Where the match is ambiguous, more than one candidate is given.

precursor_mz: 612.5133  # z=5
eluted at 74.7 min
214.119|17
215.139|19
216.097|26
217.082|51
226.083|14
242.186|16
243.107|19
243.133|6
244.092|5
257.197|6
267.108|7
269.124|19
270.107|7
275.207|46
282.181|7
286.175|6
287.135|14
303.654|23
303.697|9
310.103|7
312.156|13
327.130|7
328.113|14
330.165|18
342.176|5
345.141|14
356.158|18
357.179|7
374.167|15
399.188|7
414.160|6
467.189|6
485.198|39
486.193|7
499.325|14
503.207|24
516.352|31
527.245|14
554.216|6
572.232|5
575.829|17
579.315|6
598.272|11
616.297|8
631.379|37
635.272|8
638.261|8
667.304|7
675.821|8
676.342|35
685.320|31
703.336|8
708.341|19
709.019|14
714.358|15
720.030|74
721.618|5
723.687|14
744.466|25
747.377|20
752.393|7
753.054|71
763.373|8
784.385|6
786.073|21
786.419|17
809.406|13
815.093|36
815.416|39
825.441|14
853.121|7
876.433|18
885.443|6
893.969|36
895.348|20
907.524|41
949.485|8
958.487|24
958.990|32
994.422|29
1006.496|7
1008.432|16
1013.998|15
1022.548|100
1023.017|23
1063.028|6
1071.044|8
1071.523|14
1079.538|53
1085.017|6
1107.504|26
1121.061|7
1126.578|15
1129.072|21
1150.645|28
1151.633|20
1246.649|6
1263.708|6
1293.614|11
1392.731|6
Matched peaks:
214.12: internal VN
215.14: internal EI-CO
216.10: internal SQ
217.08: internal SE
242.19: internal IK
243.11: internal NQ
243.13: internal EI
244.09: internal DQ
257.20: y2-H2O
267.11: internal EH
269.12: b3-H2O
270.11: b3-NH3
275.21: y2
286.18: internal SVV
287.14: b3
312.16: internal SEI-H2O
327.13: internal QSE-H2O
330.17: internal SEI
342.18: internal VNQ
345.14: internal QSE
356.16: b4-H2O
357.18: internal IDQ
374.17: b4
485.20: b5-H2O
486.19: b5-NH3
499.33: y4-NH3
503.21: b5
516.35: y4
575.83: y9²⁺
598.27: b6-H2O
616.30: b6
631.38: y5
685.32: b7-H2O
703.34: b7
720.03: y17³⁺
744.47: y6
752.39: y12-NH3²⁺
753.05: y18³⁺
784.39: b8-H2O
786.07: y19³⁺
815.09: y20³⁺
825.44: y13²⁺
885.44: y14-NH3²⁺
893.97: y14²⁺
907.52: y7
949.49: y15-H2O²⁺
958.49: y15²⁺
958.99: y15²⁺ isotope
1014.00: y16-NH3²⁺
1022.55: y8
1071.04: y17-NH3²⁺
1079.54: y17²⁺
1129.07: y18²⁺
1150.65: y9
1263.71: y10
Peptide call: ASQSEISVVNQEHEQEIKDYIDQIKK
Est. probability: 0.99
Modified residues: none | Formula: C131H212N36O48 | Theoretical neutral mass: 3057.5255 Da | Error: +1.5 ppm | Explained intensity: 67% | Backbone bonds with an ion: 18 of 25 | Protein: Chorismate synthase (aroC, Q8DUW1) | Residues: 184-209 | Species: Streptococcus mutans

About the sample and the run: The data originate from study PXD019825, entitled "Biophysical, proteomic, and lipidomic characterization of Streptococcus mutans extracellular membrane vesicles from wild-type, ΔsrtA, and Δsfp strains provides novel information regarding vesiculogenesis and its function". Sampled organism(s): Streptococcus mutans serotype C. Sample conditions: material: cytoplasmic membrane; medium: Terleckyj defined medium; genotype: wild type. Proteins were proteolysed with trypsin. The instrument was Q Exactive HF.